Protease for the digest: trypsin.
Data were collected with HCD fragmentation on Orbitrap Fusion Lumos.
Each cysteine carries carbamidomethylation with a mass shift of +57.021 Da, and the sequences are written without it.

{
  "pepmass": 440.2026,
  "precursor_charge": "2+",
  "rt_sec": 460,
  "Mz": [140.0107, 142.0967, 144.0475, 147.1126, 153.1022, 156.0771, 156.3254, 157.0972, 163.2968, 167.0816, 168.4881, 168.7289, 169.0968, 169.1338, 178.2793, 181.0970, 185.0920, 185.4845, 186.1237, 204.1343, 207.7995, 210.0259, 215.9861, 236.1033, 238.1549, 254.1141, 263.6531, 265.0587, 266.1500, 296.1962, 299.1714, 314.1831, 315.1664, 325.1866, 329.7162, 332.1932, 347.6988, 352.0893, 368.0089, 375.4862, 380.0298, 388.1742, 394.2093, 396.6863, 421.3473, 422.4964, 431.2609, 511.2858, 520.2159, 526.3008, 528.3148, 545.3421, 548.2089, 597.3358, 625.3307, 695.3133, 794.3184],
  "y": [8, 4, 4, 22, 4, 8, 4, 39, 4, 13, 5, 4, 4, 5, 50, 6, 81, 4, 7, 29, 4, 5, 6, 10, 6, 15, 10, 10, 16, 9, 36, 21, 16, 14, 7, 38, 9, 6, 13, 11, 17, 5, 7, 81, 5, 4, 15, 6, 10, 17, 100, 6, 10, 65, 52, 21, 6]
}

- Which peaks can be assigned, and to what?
  - 147.1126: y1 +K
- 204.1343: y2 +G
- 332.1932: y3 +Q
- 431.2609: y4 +V
- 528.3148: y5 +P
- 695.3133: y6 +S(ph)
- 396.6863: y7(2+) +P
- 185.0920: b2 +SP
- 352.0893: b3 +S(ph)
- 548.2089: b5 +PV
- 186.1237: y2-H2O
- 314.1831: y3-H2O
- 315.1664: y3-NH3
- 511.2858: y5-NH3
- 597.3358: y6-H3PO4
- 299.1714: y6-H3PO4(2+)
- 347.6988: y7-H3PO4(2+)
- 388.1742: y7-NH3(2+)
- 167.0816: b2-H2O
- 254.1141: b3-H3PO4
- 157.0972: a2
- 520.2159: a5
- 265.0587: internal PS(ph)
- 325.1866: internal PVQ

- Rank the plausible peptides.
  SPS(ph)PVQGK
Chance of being right: 99%

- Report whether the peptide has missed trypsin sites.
  Missed sites: 0.